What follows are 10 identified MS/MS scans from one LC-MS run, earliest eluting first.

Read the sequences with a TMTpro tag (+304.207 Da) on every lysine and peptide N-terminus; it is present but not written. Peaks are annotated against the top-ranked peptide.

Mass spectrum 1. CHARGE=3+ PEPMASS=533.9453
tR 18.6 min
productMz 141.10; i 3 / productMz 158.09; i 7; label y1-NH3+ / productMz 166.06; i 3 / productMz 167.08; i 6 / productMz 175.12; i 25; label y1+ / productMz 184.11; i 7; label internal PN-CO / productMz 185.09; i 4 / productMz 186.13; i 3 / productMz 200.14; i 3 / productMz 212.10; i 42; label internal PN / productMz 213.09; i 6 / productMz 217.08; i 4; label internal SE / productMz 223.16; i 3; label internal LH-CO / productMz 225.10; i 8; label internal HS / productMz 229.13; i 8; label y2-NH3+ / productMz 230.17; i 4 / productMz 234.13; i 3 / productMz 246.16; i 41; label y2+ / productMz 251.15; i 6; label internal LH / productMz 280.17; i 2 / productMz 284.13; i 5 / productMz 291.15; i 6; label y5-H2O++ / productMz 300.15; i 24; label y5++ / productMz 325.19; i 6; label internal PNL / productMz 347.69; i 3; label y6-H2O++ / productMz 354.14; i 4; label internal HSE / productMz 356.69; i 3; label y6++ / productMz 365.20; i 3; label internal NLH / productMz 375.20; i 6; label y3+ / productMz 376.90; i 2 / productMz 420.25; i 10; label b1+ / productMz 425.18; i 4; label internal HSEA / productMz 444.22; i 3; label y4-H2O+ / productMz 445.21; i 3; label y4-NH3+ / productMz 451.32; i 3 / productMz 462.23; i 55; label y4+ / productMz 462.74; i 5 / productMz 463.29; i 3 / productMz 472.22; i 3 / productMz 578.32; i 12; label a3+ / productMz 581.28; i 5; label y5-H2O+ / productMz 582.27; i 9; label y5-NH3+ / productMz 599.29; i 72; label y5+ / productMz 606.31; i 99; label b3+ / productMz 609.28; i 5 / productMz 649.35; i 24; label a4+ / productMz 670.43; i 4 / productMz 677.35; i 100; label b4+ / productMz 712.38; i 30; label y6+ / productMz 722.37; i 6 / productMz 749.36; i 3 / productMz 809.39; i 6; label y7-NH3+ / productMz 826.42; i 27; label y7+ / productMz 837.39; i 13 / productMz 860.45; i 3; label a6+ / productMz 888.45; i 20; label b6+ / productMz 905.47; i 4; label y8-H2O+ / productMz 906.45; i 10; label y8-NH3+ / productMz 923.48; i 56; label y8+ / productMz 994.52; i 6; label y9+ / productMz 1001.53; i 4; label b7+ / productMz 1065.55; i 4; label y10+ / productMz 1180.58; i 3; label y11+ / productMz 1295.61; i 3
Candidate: DDAAPNLHSEAR (firm, 99%)

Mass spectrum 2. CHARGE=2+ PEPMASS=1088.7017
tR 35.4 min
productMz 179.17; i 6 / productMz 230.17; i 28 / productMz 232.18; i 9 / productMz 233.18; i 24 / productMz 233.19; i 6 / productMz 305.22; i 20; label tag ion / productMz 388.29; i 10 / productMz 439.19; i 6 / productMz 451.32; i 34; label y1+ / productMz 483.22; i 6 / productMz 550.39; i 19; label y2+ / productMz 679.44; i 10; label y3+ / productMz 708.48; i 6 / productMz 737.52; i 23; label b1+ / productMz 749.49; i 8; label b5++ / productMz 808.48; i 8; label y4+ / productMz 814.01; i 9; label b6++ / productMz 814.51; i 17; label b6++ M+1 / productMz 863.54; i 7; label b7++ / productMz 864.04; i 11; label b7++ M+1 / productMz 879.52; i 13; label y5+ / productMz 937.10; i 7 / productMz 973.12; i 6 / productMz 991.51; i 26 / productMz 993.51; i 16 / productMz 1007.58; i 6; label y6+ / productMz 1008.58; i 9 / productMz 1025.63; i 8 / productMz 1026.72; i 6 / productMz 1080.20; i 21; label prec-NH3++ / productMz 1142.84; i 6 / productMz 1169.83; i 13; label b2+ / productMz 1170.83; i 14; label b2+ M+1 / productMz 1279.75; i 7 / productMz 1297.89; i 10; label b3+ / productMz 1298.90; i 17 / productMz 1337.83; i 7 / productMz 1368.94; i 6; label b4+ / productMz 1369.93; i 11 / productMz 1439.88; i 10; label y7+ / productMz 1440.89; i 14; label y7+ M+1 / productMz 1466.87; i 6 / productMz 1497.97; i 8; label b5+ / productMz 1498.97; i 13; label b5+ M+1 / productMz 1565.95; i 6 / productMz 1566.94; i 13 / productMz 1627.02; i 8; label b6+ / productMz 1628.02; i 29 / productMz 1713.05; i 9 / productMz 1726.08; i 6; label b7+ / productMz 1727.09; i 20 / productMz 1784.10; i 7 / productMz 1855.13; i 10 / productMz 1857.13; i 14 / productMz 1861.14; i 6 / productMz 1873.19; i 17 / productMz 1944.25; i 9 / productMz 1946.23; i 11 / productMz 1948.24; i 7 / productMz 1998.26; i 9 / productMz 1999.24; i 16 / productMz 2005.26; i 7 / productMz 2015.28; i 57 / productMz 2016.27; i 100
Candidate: KKQAEEVK (firm, 99%)

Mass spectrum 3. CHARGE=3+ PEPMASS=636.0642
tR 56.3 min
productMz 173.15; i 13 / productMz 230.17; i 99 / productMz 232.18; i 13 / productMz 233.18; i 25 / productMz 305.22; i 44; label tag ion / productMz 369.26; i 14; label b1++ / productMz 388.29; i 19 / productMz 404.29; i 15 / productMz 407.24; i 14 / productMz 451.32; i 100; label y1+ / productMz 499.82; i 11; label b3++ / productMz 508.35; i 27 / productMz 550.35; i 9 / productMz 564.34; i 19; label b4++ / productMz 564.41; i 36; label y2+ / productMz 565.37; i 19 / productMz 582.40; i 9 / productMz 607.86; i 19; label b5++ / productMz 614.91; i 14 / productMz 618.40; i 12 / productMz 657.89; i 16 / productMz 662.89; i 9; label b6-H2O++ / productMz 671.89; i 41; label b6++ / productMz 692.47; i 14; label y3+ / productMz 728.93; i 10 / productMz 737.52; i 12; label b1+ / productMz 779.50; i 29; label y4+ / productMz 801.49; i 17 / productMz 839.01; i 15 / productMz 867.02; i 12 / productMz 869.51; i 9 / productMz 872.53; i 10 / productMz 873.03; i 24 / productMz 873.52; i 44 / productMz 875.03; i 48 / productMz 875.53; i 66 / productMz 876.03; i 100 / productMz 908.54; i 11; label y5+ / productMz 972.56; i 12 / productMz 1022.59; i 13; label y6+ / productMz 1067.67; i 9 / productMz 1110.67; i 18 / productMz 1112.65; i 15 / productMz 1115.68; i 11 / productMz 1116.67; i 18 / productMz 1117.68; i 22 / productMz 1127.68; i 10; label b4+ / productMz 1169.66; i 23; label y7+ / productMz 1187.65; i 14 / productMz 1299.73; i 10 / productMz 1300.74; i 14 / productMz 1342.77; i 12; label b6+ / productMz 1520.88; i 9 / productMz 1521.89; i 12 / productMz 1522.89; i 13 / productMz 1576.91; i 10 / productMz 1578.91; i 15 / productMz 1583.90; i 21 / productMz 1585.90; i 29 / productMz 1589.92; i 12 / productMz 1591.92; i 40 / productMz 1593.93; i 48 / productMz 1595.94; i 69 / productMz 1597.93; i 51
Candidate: KFNESQIK (firm, 99%)

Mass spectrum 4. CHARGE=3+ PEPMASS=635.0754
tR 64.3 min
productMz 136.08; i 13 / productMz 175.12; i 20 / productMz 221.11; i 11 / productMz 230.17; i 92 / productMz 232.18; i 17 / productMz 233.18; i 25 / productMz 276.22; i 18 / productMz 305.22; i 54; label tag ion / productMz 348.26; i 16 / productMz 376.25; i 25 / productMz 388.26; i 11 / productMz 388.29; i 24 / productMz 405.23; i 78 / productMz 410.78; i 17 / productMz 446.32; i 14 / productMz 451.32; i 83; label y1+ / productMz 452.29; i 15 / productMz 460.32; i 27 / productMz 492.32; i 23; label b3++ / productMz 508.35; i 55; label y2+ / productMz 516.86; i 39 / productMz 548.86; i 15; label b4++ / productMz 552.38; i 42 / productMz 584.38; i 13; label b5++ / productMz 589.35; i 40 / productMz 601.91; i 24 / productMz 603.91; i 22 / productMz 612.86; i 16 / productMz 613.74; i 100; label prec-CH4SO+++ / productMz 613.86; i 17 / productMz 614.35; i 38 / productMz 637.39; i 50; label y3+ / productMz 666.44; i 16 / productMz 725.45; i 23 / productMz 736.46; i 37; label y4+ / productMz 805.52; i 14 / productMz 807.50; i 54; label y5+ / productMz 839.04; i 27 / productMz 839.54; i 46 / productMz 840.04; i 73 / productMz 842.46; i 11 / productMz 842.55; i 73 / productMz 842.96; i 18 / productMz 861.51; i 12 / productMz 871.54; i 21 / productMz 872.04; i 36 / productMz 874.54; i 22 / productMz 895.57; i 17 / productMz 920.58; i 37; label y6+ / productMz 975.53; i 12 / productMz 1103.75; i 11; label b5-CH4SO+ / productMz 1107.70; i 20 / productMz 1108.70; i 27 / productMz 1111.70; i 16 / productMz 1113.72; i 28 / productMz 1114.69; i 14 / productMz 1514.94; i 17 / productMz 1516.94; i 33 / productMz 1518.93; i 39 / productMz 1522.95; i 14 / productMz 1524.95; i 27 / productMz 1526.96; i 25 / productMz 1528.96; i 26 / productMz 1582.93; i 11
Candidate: M[Oxidation]KVLAVEGK (firm, 99%)

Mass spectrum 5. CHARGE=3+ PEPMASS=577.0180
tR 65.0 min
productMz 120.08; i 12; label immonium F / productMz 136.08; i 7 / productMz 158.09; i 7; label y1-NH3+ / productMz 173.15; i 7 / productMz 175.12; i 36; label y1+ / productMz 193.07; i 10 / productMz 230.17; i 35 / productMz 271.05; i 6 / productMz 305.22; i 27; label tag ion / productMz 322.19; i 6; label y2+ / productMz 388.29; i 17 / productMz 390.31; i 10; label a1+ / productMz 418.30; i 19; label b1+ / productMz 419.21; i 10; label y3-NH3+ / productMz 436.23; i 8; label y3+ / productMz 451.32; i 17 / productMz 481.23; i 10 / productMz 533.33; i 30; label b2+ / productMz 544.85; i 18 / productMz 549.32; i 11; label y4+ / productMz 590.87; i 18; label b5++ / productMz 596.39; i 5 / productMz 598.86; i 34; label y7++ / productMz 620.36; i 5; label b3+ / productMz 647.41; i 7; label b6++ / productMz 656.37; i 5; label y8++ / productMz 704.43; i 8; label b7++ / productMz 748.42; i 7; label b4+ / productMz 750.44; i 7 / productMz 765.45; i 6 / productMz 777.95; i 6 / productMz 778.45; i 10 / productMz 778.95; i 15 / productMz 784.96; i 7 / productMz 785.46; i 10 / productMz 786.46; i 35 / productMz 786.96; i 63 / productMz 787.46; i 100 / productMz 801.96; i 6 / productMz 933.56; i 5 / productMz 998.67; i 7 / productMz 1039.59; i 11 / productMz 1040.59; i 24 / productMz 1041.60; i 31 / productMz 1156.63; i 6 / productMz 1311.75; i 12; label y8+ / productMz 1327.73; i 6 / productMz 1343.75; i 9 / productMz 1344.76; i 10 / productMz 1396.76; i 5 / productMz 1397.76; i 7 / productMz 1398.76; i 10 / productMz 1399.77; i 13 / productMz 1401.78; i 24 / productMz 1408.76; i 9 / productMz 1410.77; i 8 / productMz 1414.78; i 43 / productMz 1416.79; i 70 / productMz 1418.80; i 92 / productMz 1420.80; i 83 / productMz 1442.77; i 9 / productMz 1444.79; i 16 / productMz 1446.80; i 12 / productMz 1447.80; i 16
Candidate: IDSQKLNFR (firm, 99%)

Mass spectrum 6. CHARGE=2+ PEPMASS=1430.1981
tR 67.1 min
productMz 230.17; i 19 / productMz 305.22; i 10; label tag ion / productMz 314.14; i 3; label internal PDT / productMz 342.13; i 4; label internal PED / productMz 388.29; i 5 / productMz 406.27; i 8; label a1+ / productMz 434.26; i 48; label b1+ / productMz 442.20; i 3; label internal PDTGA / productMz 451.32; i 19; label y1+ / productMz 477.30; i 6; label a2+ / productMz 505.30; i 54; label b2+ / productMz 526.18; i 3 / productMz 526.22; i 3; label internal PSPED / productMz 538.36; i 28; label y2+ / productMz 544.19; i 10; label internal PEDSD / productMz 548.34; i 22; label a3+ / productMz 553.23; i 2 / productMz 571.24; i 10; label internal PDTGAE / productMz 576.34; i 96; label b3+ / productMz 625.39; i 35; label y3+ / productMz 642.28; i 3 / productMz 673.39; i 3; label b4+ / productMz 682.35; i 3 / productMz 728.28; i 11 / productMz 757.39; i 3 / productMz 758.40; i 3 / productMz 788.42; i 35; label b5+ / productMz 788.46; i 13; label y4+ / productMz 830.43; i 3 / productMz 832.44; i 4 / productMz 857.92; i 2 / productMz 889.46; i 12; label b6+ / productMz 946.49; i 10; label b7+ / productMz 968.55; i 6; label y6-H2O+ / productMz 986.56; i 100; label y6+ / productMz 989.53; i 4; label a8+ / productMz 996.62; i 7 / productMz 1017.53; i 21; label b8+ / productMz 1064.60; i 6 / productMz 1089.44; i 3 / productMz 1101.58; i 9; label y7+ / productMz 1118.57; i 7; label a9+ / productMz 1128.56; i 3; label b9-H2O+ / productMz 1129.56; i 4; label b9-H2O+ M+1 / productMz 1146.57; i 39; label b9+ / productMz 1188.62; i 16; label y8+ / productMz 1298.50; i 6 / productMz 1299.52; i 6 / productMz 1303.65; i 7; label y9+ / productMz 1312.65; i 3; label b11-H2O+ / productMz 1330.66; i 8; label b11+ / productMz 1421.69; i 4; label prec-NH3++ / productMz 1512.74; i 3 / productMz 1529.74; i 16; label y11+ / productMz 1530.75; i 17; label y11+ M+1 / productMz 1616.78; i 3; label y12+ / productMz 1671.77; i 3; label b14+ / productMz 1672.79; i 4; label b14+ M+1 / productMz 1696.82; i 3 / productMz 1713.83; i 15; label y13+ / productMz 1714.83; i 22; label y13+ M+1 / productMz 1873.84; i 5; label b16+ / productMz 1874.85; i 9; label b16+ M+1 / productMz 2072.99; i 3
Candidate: EAAPDTGAEPSPEDSDPTYSSK (firm, 99%)

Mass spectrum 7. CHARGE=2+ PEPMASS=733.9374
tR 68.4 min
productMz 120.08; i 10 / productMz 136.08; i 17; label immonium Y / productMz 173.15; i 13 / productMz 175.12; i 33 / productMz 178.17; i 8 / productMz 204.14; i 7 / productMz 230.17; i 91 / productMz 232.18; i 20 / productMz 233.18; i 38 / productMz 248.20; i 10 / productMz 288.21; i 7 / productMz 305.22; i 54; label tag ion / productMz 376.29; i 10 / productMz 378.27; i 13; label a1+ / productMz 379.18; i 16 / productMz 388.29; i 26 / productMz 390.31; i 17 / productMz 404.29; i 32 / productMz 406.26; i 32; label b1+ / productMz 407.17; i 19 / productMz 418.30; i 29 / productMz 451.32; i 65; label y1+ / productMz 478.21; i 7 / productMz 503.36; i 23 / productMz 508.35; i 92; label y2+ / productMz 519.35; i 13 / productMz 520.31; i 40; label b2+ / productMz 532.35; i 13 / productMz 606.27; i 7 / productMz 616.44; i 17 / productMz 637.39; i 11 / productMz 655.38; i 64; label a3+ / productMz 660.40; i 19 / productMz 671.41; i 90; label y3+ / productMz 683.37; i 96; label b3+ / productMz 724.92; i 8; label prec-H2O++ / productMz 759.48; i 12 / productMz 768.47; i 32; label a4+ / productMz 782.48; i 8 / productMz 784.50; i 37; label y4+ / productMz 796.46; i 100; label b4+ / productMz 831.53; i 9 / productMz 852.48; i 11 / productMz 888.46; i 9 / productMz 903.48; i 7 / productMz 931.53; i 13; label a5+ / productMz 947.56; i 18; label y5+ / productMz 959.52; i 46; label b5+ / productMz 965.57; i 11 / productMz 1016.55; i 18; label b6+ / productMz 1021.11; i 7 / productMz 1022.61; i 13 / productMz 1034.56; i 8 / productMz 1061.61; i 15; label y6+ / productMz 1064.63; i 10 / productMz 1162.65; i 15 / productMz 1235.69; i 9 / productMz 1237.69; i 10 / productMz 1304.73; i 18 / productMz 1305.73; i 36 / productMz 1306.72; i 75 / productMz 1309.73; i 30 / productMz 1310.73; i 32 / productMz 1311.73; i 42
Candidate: TNYLYGK (firm, 99%)

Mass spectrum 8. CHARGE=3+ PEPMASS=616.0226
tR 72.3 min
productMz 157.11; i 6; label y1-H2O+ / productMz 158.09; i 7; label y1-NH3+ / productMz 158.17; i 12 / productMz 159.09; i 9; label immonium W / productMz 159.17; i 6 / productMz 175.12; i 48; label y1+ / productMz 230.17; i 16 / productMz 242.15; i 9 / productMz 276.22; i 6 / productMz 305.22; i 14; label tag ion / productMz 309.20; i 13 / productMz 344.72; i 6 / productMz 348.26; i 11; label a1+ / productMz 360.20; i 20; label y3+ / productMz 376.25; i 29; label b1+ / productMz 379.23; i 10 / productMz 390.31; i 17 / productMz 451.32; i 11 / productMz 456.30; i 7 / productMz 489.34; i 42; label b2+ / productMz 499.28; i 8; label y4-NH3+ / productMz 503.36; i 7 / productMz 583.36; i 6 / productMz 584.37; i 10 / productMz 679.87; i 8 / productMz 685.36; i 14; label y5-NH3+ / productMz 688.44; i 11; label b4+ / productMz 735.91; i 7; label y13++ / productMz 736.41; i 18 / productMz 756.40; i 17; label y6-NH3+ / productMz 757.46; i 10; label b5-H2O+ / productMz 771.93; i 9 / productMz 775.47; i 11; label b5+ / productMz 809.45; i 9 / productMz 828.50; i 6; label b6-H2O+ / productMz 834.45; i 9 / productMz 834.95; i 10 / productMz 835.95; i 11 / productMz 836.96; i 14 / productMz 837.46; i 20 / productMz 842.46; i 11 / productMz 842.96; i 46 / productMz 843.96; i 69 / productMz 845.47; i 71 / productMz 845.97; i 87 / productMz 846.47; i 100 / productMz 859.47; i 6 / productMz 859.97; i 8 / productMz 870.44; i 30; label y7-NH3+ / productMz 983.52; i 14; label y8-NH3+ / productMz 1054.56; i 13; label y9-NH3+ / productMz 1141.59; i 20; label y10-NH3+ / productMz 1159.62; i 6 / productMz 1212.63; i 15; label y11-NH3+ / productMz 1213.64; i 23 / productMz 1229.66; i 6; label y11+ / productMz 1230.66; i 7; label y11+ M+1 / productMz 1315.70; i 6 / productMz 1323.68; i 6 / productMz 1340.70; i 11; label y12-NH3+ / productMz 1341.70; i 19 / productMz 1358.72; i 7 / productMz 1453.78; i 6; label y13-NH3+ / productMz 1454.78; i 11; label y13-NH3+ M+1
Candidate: ALQASALNAWRGQR (firm, 99%)

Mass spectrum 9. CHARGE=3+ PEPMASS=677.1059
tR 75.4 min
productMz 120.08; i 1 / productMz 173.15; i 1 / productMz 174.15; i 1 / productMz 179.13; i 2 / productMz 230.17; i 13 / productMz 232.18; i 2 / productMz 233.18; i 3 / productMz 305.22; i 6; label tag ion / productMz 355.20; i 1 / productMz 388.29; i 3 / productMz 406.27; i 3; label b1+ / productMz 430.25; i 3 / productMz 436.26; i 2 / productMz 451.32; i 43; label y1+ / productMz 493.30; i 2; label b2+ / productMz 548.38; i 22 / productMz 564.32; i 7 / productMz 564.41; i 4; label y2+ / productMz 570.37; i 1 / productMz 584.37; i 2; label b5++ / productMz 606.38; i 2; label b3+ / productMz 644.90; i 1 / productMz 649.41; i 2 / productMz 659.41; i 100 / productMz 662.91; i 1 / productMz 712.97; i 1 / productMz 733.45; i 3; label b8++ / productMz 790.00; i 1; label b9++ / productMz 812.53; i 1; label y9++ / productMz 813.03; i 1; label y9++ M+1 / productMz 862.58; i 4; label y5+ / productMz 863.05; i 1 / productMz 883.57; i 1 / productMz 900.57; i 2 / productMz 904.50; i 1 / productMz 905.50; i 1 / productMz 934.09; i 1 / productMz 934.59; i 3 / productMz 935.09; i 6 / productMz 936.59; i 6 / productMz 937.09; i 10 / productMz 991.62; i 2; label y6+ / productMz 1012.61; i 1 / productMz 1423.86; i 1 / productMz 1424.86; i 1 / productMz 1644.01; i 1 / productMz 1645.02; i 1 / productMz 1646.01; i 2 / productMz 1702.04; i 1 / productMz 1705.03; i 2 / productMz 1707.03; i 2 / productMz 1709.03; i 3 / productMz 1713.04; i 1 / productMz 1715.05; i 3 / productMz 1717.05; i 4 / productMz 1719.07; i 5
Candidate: TSIKEGQLLK (firm, 99%)

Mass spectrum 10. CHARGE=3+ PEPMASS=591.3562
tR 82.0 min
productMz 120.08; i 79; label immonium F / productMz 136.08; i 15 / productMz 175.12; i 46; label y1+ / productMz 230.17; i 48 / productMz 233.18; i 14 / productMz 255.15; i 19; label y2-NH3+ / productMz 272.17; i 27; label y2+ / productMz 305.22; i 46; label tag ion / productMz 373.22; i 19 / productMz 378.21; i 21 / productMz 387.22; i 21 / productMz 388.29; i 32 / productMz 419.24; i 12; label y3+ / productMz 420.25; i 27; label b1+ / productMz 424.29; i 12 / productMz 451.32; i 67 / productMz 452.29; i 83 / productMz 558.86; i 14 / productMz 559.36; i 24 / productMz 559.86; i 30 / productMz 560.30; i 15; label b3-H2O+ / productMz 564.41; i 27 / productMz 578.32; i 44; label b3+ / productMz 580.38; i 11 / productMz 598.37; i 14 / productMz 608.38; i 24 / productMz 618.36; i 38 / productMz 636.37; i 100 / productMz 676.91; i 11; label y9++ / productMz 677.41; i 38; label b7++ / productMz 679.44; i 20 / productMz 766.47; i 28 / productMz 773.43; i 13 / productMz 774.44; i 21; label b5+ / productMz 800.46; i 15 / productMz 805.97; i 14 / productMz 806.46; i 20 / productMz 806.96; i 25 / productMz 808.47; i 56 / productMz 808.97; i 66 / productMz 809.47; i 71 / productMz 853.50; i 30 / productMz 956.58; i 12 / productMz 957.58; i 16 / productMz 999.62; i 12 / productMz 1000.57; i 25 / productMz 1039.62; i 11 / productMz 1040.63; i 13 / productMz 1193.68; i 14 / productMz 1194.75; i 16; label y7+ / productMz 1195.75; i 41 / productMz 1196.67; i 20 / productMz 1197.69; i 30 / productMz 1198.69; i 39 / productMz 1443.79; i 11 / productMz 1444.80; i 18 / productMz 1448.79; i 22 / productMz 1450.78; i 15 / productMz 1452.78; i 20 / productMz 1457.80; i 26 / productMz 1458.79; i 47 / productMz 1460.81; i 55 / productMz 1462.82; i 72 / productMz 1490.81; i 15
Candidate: DGTPVFKFPR (firm, 99%)

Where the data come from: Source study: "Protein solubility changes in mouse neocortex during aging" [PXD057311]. The sample was sourced from Mus musculus. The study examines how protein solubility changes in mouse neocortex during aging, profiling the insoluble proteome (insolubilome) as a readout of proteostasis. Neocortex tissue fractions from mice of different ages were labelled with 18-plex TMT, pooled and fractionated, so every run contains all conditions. Digested with trypsin. These are HCD spectra acquired on Orbitrap Exploris 480.